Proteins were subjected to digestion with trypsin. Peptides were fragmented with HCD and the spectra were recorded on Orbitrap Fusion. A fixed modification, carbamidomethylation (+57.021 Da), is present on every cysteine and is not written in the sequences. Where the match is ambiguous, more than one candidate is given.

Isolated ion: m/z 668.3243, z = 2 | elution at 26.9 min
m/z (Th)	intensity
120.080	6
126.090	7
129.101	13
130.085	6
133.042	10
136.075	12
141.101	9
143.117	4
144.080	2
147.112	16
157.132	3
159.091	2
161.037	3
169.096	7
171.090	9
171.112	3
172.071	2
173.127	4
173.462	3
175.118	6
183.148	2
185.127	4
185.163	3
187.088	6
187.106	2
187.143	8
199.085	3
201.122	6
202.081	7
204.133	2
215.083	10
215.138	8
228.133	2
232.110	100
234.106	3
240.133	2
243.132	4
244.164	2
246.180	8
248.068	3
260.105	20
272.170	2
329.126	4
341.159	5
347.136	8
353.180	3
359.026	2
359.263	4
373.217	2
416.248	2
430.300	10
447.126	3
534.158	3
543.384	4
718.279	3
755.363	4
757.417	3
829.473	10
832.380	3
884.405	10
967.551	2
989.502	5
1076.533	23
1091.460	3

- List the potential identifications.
  CVSCGNDIALVK
Confidence: 0.99
Runners-up: none close

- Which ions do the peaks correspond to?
  129.101  y1-18
130.085  y1-17
133.042  a1
147.112  y1
157.132  internal-IA-28
169.096  internal-VS-18
172.071  internal-GN
185.127  internal-IA
187.106  internal-VS
232.110  a2
246.180  y2
248.068  internal-SC
260.105  b2
329.126  b3-18
347.136  b3
359.263  y3
430.300  y4
447.126  internal-CGND
543.384  y5
829.473  y8
989.502  y9
1076.533  y10

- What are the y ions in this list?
  y1, y2, y3, y4, y5, y8, y9 and y10.

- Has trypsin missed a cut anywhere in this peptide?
  No, none.